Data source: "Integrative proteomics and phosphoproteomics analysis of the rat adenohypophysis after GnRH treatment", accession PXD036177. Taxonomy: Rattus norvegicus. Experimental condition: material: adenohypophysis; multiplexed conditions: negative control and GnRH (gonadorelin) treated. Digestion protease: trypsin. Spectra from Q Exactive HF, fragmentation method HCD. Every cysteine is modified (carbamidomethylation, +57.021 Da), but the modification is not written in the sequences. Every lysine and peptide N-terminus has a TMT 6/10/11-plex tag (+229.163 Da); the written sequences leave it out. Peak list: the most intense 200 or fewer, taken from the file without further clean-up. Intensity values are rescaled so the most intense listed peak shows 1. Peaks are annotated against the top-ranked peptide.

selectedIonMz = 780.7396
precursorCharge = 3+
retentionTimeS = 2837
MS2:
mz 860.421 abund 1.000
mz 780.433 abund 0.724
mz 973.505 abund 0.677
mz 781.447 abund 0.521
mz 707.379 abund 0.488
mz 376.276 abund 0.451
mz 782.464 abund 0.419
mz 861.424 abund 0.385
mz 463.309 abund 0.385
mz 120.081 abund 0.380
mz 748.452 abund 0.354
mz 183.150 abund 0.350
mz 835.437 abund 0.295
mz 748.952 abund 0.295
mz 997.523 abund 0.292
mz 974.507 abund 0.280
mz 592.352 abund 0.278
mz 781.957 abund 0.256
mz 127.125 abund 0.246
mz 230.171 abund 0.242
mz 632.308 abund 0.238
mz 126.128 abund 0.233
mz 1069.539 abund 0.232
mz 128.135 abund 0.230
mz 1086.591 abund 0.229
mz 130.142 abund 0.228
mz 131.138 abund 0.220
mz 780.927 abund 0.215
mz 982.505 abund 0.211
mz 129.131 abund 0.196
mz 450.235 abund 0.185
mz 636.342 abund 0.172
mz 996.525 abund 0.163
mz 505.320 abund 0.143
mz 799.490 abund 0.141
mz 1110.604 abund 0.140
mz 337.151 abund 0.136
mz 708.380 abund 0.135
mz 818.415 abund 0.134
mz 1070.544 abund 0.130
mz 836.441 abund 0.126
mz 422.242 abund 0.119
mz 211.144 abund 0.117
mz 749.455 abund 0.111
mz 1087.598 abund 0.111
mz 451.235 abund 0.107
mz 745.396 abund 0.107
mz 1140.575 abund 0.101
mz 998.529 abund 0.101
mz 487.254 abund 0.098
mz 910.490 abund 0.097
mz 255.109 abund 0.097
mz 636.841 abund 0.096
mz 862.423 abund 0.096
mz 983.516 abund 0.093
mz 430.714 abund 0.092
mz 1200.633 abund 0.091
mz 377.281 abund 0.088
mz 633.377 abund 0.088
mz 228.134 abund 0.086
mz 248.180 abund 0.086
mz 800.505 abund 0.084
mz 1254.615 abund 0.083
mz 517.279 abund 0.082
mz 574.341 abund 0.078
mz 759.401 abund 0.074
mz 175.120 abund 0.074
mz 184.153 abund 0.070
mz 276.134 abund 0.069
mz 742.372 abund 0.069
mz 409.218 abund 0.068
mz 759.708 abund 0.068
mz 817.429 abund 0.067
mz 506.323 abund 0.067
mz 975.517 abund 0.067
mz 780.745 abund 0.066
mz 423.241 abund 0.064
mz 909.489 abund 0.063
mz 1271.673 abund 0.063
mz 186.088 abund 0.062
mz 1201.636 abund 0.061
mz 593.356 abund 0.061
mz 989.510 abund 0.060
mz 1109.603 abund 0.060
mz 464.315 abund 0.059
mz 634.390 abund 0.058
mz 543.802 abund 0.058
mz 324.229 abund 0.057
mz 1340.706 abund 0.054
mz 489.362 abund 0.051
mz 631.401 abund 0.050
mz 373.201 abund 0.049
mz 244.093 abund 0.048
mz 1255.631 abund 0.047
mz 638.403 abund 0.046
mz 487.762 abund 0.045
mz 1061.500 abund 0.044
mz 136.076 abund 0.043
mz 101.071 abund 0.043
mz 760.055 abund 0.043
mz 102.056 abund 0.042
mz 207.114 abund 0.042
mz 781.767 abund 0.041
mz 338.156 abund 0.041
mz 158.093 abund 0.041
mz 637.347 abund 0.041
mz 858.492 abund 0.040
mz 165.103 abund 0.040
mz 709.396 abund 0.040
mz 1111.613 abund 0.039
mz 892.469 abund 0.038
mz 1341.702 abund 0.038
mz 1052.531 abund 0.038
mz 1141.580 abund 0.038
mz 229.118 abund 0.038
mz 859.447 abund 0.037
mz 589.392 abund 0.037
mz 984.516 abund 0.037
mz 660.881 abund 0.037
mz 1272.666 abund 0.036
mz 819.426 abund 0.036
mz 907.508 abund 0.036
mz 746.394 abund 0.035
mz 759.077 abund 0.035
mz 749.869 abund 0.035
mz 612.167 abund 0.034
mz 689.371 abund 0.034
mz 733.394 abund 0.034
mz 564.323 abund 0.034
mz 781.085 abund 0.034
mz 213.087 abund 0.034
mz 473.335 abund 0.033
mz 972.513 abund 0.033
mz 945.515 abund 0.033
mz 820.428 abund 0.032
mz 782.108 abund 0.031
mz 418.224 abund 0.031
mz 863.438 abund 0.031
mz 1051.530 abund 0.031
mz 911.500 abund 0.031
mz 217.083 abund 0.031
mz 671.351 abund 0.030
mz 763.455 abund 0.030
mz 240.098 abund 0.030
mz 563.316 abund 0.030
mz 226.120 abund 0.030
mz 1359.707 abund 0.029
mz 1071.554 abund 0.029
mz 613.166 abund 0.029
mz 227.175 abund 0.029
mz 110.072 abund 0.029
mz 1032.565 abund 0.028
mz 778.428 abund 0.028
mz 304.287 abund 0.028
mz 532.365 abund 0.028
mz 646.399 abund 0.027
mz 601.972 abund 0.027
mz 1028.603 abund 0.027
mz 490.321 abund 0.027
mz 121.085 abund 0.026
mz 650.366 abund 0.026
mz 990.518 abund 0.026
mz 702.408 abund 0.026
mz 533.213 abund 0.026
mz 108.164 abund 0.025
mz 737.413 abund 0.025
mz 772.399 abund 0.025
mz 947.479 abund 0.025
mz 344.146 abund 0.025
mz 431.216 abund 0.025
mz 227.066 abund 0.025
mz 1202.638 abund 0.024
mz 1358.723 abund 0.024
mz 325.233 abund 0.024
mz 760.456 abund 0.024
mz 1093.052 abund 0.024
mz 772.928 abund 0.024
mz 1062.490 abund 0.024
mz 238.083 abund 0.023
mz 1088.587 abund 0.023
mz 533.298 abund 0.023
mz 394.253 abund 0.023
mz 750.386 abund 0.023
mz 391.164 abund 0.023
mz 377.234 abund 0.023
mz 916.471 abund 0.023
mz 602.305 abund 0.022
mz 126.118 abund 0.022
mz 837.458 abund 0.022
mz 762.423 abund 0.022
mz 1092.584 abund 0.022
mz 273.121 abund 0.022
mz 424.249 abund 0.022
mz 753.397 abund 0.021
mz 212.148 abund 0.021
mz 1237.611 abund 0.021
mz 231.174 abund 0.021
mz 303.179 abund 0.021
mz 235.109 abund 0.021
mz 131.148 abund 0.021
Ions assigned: 376.276 y1+; 463.309 y2+; 592.352 y3+; 707.379 y4+; 835.437 y5+; 418.224 y5++; 982.505 y6+; 1069.539 y7+; 1140.575 y8+; 1254.615 y9+; 517.279 b3+; 632.308 b4+; 745.396 b5+; 860.421 b6+; 973.505 b7+; 1086.591 b8+; 1200.633 b9+; 1271.673 b10+; 574.341 y3-H2O+; 689.371 y4-H2O+; 817.429 y5-H2O+; 818.415 y5-NH3+; 409.218 y5-H2O++; 1051.530 y7-H2O+; 945.515 a7+; 158.093 NA-CO internal; 186.088 NA internal; 207.114 SF-CO internal; 217.083 ES internal; 227.175 LL internal; 228.134 LN internal; 229.118 DL internal; 235.109 SF internal; 244.093 QD internal; 255.109 NAS-H2O internal; 273.121 NAS internal; 276.134 FQ internal; 344.146 DLD internal; 391.164 FQD internal; 101.071 imm(Q); 102.056 imm(E); 120.081 imm(F); 230.171 whole tag; 126.118 tag reporter; 126.128 tag reporter; 127.125 tag reporter; 128.135 tag reporter; 129.131 tag reporter; 130.142 tag reporter; 131.138 tag reporter; 131.148 tag reporter; 121.085 imm(F) 13C; 231.174 whole tag 13C; 377.281 y1+ 13C; 464.315 y2+ 13C; 593.356 y3+ 13C; 708.380 y4+ 13C; 746.394 b5+ 13C; 836.441 y5+ 13C; 861.424 b6+ 13C; 862.423 b6+ 13C2; 974.507 b7+ 13C; 975.517 b7+ 13C2; 983.516 y6+ 13C; 984.516 y6+ 13C2; 1052.531 y7-H2O+ 13C; 1070.544 y7+ 13C; 1071.554 y7+ 13C2; 1087.598 b8+ 13C; 1141.580 y8+ 13C; 1201.636 b9+ 13C; 1202.638 b9+ 13C2; 1272.666 b10+ 13C
Peptide matches:
1. SAEDLDLLNASFQDESK | firm
Modifications: only the fixed ones | Calculated monoisotopic mass: 2339.1898 Da | Intensity explained: 52% | Bond coverage: 14 of 16 | Protein match: Synaptojanin-1 (Synj1, Q62910) | Protein positions: 820-836 | Taxon: Rattus norvegicus | Precursor neutral mass: 2339.197 Da